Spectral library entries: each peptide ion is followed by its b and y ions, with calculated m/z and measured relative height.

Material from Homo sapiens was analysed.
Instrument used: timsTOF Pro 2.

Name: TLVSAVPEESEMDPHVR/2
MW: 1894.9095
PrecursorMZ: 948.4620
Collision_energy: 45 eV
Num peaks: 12
215.14 66 b2
314.21 34 b3
401.24 27 b4
472.28 53 b5
508.30 97 y4
571.34 79 b6
668.40 20 b7
883.41 38 y7
970.44 38 y8
1099.48 9 y9
1325.58 100 y11
1424.65 12 y12

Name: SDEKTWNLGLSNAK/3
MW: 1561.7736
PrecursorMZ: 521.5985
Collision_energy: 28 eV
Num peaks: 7
419.22 100 y4
532.31 71 y5
680.86 71 y12^2
816.46 48 y8
861.37 80 b7
1002.54 15 y9
1103.58 29 y10

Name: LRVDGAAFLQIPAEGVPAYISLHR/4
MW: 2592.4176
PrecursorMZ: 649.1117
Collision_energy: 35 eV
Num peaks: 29
312.18 30 y2
313.19 51 y5^2
394.72 45 y6^2
415.73 51 b8^2
430.24 37 y7^2
472.27 16 b9^2
478.77 100 y8^2
484.29 12 b4
512.29 75 y4
536.30 20 b10^2
612.35 30 b6
621.34 39 y11^2
625.38 23 y5
683.38 27 b7
705.38 8 y13^2
761.92 15 y14^2
788.44 23 y6
830.45 58 b8
859.48 31 y7
943.54 13 b9
956.53 64 y8
1041.57 40 b20^2
1055.58 43 y20^2
1055.60 6 y9
1071.59 31 b10
1112.62 7 y10
1184.68 27 b11
1241.66 7 y11
1312.70 7 y12

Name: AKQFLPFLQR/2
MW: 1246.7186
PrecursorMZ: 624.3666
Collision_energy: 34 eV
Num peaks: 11
303.18 25 y2
328.20 5 b3
475.27 21 b4
563.33 37 y4
588.35 53 b5
660.38 100 y5
685.40 32 b6
773.47 18 y6
920.54 35 y7
1048.59 35 y8
1176.69 31 y9

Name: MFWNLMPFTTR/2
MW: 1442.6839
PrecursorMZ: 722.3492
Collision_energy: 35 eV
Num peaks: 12
465.20 18 b3
524.28 14 y4
579.24 20 b4
621.34 100 y5
692.32 23 b5
752.38 66 y6
823.36 22 b6
865.46 26 y7
979.50 15 y8
1165.58 32 y9
1168.53 13 b9
1312.65 13 y10

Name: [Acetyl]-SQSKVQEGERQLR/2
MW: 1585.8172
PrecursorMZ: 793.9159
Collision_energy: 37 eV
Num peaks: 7
345.14 91 b3
473.24 66 b4
572.30 100 b5
1015.47 18 b9
1015.53 43 y8
1114.60 38 y9
1242.69 62 y10

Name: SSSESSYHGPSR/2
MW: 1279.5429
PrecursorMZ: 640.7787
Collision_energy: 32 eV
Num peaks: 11
359.20 68 y3
391.15 92 b4
416.23 98 y4
553.28 100 y5
716.35 56 y6
728.27 20 b7
803.38 61 y7
865.33 17 b8
890.41 17 y8
1019.45 44 y9
1106.49 56 y10

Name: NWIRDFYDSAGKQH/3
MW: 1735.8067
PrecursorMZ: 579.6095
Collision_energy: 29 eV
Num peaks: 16
284.14 54 y2
301.13 20 b2
412.23 94 y3
416.71 68 b6^2
469.25 82 y4
526.74 54 y9^2
540.29 64 y5
627.32 20 y6
718.85 82 y12^2
742.35 20 y7
832.41 74 b6
905.41 64 y8
995.47 100 b7
1110.50 68 b8
1197.53 20 b9
1325.59 98 b11

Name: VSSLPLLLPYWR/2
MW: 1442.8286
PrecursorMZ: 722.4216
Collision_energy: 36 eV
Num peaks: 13
274.14 34 b3
387.22 8 b4
484.28 15 b5
524.26 13 y3
597.36 24 b6
621.31 87 y4
734.40 54 y5
823.53 7 b8
847.48 21 y6
960.57 54 y7
1057.62 100 y8
1170.70 21 y9
1257.74 13 y10

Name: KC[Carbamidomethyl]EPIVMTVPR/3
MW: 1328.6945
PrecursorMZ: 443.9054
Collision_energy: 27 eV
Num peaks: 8
371.24 53 y3
418.18 100 b3
472.29 83 y4
515.23 75 b4
603.33 43 y5
628.31 39 b5
702.40 62 y6
727.38 11 b6